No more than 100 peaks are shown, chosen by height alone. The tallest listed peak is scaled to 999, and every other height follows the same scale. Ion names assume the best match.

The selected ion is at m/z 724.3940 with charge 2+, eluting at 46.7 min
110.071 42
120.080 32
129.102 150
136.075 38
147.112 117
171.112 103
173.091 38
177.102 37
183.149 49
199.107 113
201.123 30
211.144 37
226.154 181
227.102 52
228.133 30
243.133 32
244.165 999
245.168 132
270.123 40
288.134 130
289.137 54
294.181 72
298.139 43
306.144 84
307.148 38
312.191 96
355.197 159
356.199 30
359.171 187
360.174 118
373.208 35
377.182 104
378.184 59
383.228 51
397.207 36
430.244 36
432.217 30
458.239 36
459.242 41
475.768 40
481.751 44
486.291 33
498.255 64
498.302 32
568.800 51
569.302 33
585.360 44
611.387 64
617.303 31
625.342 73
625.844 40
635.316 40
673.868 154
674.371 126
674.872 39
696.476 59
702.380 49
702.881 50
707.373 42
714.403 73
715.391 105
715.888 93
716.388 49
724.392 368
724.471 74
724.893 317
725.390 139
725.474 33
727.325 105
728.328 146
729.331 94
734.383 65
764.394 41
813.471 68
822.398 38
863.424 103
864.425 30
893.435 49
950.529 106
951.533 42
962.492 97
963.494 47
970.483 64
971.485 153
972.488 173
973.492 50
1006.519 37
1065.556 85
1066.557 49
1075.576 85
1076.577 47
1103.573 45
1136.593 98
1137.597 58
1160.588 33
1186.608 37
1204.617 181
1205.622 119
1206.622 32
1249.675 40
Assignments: 147.112 y1 +K, 244.165 y2 +P, 373.208 y3 +E, 486.291 y4 +L, 585.360 y5 +V, 714.403 y6 +E, 813.471 y7 +V, 950.529 y8 +H, 475.768 y8++, 1065.556 y9 +D, 1136.593 y10 +A, 568.800 y10++, 1249.675 y11 +L, 625.342 y11++, 673.868 y12++ +P, 199.107 b2 +TP, 312.191 b3 +L, 383.228 b4 +A, 498.255 b5 +D, 635.316 b6 +H, 734.383 b7 +V, 863.424 b8 +E, 432.217 b8++, 962.492 b9 +V, 481.751 b9++, 1075.576 b10 +L, 1204.617 b11 +E, 129.102 y1-H2O, 226.154 y2-H2O, 355.197 y3-H2O, 294.181 b3-H2O, 617.303 b6-H2O, 1186.608 b11-H2O, 171.112 a2, 715.391 parent-H2O++, 724.392 parent++, 183.149 int PL-CO, 211.144 int PL, 227.102 int EP, 243.133 int LE, 397.207 int PLAD, 110.071 imm. H, 245.168 y2 isotope, 356.199 y3-H2O isotope, 569.302 y10++ isotope, 625.844 y11++ isotope, 674.371 y12++ isotope, 674.872 y12++ 2nd isotope, 715.888 parent-H2O++ isotope, 716.388 parent-H2O++ 2nd isotope, 724.893 parent++ isotope, 725.390 parent++ 2nd isotope, 864.425 b8 isotope, 951.533 y8 isotope, 963.494 b9 isotope, 1066.557 y9 isotope, 1076.577 b10 isotope, 1137.597 y10 isotope, 1205.622 b11 isotope, 1206.622 b11 2nd isotope
Call: TPLADHVEVLEPK (99%)
Modified residues: none; Formula: C65H106N16O21; Error: +1.1 ppm; Share of listed intensity explained: 69%; Backbone bonds with an ion: 12 of 12; Residues the ladder does not order: none

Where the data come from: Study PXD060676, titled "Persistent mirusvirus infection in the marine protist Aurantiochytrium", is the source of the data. The enzyme used for digestion was trypsin. The instrument was Orbitrap Fusion Lumos, and the fragmentation method was HCD.